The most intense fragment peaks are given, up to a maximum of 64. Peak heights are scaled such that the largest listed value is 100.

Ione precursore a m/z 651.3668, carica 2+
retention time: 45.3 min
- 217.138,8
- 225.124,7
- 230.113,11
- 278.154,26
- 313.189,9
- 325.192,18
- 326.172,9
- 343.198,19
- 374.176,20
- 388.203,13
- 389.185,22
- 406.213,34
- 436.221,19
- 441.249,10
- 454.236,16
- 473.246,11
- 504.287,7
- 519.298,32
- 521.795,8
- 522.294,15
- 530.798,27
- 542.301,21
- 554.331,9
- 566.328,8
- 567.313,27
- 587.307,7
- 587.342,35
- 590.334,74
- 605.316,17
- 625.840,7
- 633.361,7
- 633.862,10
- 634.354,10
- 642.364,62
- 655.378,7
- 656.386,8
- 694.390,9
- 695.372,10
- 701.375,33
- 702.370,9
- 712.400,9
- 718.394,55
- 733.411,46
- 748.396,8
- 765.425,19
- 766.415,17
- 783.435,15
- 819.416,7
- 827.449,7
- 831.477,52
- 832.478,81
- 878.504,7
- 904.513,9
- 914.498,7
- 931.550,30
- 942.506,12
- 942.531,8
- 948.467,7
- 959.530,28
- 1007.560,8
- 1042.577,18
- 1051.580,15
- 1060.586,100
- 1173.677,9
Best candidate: QLTQLQAIQMK
Chance of being right: 0.99
Elemental formula: C56H100N16O17S | Bond coverage: 9 of 10 | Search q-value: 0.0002 | Neutral mass: 1300.719 Da | Order taken from the database: M10-K11
Assigned peaks: 278.154: y2, 406.213: y3, 519.298: y4, 590.334: y5, 718.394: y6, 831.477: y7, 959.530: y8, 1060.586: y9, 530.798: y9²⁺, 1173.677: y10, 587.342: y10²⁺, 343.198: b3, 712.400: b6, 783.435: b7, 388.203: y3-H2O, 389.185: y3-NH3, 942.506: y8-NH3, 1042.577: y9-H2O, 521.795: y9-H2O²⁺, 225.124: b2-NH3, 325.192: b3-H2O, 326.172: b3-NH3, 454.236: b4-NH3, 566.328: b5-H2O, 567.313: b5-NH3, 694.390: b6-H2O, 695.372: b6-NH3, 765.425: b7-H2O, 766.415: b7-NH3, 878.504: b8-H2O, 1007.560: b9-NH3, 642.364: p-H2O²⁺, 230.113: TQ internal, 313.189: LQA internal, 441.249: QLQA internal

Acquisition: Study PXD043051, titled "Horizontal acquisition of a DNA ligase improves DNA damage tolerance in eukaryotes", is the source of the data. The sample material stems from Adineta vaga. Sample details: material: whole animal soluble protein extract. The digestion used trypsin. Source instrument: timsTOF Pro.